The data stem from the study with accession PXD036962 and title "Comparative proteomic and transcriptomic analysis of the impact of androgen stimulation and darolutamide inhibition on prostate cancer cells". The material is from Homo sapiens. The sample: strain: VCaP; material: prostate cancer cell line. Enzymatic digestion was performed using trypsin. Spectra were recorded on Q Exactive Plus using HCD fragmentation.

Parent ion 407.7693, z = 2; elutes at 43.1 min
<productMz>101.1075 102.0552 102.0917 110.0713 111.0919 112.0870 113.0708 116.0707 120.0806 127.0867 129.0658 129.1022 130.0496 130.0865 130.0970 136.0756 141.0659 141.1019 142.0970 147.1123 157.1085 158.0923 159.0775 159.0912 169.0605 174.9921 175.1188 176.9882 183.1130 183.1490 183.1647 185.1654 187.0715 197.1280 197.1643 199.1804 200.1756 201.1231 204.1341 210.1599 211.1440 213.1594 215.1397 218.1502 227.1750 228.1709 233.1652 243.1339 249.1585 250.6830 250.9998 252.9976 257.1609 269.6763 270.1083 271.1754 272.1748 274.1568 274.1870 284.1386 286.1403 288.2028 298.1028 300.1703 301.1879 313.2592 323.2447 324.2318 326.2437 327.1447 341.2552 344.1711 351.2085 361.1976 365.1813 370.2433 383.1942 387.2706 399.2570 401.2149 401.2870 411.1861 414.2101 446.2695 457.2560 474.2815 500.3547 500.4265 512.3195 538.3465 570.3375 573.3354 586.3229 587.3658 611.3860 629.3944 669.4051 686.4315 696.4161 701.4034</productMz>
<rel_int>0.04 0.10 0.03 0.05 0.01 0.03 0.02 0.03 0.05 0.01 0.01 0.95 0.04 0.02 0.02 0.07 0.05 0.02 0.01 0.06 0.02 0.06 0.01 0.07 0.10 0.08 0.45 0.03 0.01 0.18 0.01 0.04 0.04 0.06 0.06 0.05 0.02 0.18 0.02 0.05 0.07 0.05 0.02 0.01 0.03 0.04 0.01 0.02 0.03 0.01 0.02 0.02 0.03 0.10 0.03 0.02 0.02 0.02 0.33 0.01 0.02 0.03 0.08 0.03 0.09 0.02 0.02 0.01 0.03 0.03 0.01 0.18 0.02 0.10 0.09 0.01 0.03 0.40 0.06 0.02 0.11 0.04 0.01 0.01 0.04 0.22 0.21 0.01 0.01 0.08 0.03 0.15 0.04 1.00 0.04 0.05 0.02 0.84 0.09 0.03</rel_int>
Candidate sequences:
1) KVLRNGK, 0.70
Measured neutral mass: 813.524 Da
Fragment matches:
a(1)	101.11
immonium R-NH3	112.09
y(1)-H2O	129.10
y(1)-NH3	130.09
y(1)	147.11
a(2)	200.18
y(2)	204.13
b(2)-H2O	210.16
b(2)-NH3	211.14
b(2)	228.17
a(3)	313.26
b(3)-H2O	323.24
b(3)-NH3	324.23
b(3)	341.26
precursor-NH3²⁺	399.26
y(4)-NH3	457.26
y(4)	474.28
y(5)-NH3	570.34
y(5)	587.37
y(6)-NH3	669.41
y(6)	686.43